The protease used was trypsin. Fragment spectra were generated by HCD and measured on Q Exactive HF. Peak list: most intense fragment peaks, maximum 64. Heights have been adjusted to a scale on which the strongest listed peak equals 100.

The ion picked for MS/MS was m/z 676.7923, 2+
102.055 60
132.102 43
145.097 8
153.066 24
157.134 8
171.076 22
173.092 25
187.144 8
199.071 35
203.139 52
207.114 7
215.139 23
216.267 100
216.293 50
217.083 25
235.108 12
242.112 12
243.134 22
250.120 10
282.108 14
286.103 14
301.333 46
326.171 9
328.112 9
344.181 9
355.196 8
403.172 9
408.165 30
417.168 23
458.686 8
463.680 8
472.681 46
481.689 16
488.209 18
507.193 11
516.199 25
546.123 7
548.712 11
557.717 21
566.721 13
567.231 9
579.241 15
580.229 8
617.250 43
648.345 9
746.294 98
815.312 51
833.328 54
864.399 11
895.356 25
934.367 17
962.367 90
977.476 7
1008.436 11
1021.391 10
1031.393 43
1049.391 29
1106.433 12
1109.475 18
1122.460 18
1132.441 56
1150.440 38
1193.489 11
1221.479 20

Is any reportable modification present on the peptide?
None.

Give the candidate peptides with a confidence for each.
1. RDSEEESESTAL (high, 99%)

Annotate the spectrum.
102.06 is immonium E, 132.10 is y1, 145.10 is int TA-CO, 173.09 is int TA, 199.07 is int SE-H2O, 203.14 is y2, 217.08 is int SE, 408.17 is b7-H2O 2+, 417.17 is b7 2+, 472.68 is b8-H2O 2+, 481.69 is b8 2+, 488.21 is b4, 516.20 is b9-H2O 2+, 566.72 is b10-H2O 2+, 617.25 is b5, 746.29 is b6, 815.31 is b7-H2O, 833.33 is b7, 934.37 is a8, 962.37 is b8, 1031.39 is b9-H2O, 1049.39 is b9, 1122.46 is a10, 1132.44 is b10-H2O, 1150.44 is b10, 1193.49 is a11, 1221.48 is b11